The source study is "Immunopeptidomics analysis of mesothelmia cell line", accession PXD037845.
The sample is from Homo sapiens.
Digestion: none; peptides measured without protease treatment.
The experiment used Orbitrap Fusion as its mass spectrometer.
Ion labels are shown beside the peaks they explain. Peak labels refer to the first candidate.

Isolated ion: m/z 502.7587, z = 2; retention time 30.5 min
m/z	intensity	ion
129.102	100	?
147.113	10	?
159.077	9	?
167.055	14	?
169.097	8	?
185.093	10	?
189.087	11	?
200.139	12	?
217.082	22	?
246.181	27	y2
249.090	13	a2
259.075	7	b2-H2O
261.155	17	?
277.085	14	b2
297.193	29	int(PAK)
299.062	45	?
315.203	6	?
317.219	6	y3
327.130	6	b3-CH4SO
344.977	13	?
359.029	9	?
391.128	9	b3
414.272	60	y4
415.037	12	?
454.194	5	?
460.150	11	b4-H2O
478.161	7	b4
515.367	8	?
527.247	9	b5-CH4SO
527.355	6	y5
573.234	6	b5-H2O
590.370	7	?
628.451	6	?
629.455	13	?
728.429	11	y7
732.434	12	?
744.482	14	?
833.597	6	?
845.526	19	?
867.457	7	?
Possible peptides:
1. M[+15.9949]ENSLPAKV, probability 99%
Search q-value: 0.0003
From protein: GRB10-interacting GYF protein 2 (GIGYF2, Q6Y7W6)
Protein positions: 414-422
Organism: Homo sapiens
Measured neutral mass: 1003.503 Da